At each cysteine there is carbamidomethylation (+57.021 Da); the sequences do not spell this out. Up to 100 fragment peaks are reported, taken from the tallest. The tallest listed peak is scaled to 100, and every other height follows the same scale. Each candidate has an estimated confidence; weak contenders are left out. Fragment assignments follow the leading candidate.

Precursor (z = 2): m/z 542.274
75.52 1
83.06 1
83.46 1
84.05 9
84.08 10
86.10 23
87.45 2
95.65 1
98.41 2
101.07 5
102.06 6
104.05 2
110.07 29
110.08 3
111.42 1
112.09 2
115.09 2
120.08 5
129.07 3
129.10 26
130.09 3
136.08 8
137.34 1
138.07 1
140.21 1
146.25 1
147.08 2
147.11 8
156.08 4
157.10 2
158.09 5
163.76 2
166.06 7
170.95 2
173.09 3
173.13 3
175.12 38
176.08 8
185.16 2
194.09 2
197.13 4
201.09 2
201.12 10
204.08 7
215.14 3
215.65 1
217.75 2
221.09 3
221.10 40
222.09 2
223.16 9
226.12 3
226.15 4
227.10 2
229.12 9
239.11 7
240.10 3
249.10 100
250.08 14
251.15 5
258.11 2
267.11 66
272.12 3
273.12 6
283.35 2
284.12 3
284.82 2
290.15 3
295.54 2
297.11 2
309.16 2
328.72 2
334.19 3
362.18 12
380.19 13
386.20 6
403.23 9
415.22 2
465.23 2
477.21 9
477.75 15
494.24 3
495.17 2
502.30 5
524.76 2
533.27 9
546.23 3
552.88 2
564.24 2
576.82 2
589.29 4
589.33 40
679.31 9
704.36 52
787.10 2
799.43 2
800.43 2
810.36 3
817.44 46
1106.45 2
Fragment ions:
  175.12 y1 +R
  290.15 y2 +D
  403.23 y3 +L
  502.30 y4 +V
  589.33 y5 +S
  704.36 y6 +D
  817.44 y7 +I
  477.75 y8^2+ +H
  267.11 b2 +EH
  380.19 b3 +I
  158.09 y1-NH3
  273.12 y2-NH3
  386.20 y3-NH3
  799.43 y7-H2O
  249.10 b2-H2O
  362.18 b3-H2O
  477.21 b4-H2O
  564.24 b5-H2O
  102.06 a1
  239.11 a2
  533.27 precursor-H2O^2+
  201.12 int ID-CO
  223.16 int HI-CO
  229.12 int ID
  251.15 int HI
  415.22 int IDSV
  84.05 Imm-E-H2O
  86.10 Imm-L/I
  110.07 Imm-H
  112.09 Imm-R-NH3
  800.43 y7-H2O 13C
Sequence: EHIDSVLDR
Match confidence: near certain, 99%
Modifications: none | Cleavages seen: 8 of 8 | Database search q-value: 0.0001 | Taxon: Dicentrarchus labrax

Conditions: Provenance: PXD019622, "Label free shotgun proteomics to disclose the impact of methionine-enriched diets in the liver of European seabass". The sample was sourced from Dicentrarchus labrax. Sample conditions: material: liver; time: 85 days of feeding. The sample was digested using trypsin. MS/MS acquired on Q Exactive.